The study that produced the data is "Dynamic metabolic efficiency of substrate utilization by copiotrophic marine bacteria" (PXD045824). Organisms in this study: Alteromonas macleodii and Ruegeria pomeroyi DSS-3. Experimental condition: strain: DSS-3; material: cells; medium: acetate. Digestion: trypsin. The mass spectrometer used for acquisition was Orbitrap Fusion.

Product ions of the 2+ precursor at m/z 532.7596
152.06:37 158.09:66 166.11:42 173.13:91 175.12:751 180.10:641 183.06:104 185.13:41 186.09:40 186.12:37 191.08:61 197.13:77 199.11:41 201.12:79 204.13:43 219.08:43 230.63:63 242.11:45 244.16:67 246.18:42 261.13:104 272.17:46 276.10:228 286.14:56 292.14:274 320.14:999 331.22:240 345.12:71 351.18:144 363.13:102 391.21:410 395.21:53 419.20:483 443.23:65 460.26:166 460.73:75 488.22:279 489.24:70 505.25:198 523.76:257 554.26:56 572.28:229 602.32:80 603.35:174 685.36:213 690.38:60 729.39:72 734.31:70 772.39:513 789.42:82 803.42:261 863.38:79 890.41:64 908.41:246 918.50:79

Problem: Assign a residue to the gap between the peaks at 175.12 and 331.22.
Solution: The gap amounts to 156.10; the matching residue is arginine (R) at residue mass 156.10.

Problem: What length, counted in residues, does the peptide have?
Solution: The peptide is 9 residues long.

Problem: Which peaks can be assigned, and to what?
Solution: 158.09 (y1-NH3) | 175.12 (y1) | 276.10 (b3) | 331.22 (y2) | 345.12 (b4-H2O) | 363.13 (b4) | 395.21 (y6++) | 443.23 (y3-NH3) | 460.26 (y3) | 460.73 (y7++) | 489.24 (y8++) | 523.76 (precursor-H2O++) | 572.28 (y4-NH3) | 685.36 (y5-NH3) | 772.39 (y6-NH3) | 789.42 (y6) | 890.41 (b8)

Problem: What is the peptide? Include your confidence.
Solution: SGMSLEERR
Reliability: firm

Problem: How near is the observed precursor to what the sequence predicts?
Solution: The error is -3.2 ppm, given a calculated m/z of 532.7613.

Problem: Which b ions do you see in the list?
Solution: b3, b4 and b8.